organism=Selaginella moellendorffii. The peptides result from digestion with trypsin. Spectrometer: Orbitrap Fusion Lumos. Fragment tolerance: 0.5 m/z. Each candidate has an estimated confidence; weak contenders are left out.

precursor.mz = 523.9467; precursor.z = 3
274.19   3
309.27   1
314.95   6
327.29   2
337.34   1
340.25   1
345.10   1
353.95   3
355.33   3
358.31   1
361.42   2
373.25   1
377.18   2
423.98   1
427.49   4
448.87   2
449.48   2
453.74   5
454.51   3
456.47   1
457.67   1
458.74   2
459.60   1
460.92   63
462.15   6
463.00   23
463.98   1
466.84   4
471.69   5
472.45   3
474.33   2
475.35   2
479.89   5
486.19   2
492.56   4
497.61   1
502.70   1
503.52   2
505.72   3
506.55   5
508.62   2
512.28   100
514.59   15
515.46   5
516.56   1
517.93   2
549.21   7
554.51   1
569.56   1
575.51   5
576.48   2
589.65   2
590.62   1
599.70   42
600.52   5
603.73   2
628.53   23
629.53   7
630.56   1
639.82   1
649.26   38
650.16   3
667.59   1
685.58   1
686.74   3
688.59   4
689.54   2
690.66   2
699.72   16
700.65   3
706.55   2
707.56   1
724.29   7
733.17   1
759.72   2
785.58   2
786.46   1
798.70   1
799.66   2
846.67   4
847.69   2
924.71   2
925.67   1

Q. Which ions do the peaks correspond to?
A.
b3: 274.19
b4-H2O: 355.33
b9-H2O++: 463.00
b5: 474.33
y9++: 492.56
y5-NH3: 514.59
y5-NH3 iso1: 515.46
y10++: 549.21
y11++: 599.70
y6: 628.53
y6 iso1: 629.53
y12++: 649.26
y13++ or y7: 699.72
y8: 846.67
y8 iso1: 847.69

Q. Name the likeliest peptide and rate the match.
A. DGTVTIHFAPAIAEK
ID confidence: firm
Not ruled out: none close

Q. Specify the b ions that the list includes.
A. b3 and b5.

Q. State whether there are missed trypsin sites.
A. Zero missed sites.